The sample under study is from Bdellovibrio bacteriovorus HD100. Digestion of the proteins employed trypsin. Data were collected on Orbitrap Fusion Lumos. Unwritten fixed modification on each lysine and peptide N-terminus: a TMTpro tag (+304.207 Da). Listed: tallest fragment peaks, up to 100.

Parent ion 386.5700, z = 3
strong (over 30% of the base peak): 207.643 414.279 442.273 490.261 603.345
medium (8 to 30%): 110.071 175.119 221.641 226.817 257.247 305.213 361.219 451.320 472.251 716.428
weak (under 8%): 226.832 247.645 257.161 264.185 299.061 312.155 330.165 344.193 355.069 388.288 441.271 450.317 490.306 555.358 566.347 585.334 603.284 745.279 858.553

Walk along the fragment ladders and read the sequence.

Since the precursor at m/z 386.5700 has charge 3+, its neutral mass is 1156.688 Da.

From the C-terminus, the y series, with water plus one proton (19.018) as its origin:
y1 175.119: +156.101 = R
y3 361.219: +186.100 = a gap that fits S + V (order open)
y4 490.261: +129.042 = E
y5 603.345: +113.084 = L/I
y6 716.428: +113.083 = L/I
Step from the final y ion to the whole peptide (MH+): 441.27 = H with the terminal +304.21

The b series is read from the N-terminus and starts from a proton (1.007):
b1 442.273: +441.266 = H with the terminal +304.21
b2 555.358: +113.085 = L/I

These singly charged ions give only part of the sequence: HLLE[186.100]R. Mass does not tell L from I, so L stands for either.

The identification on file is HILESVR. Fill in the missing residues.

SV accounts for the 186.100 gap (calc. 186.100).
Whole peptide: calculated 1156.689 Da, measured 1156.688.

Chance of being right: 99%
Fragment matches:
m/z 442.273: b1
m/z 603.345: y5
m/z 490.261: y4
m/z 414.279: a1
m/z 305.213: cleaved tag
m/z 221.641: b1++
m/z 361.219: y3
m/z 716.428: y6
m/z 175.119: y1
m/z 110.071: Imm-H
m/z 472.251: y4-H2O
m/z 555.358: b2
m/z 257.161: y2-NH3
m/z 344.193: y3-NH3
m/z 330.165: int. LES
m/z 312.155: int. LES-H2O
m/z 585.334: y5-H2O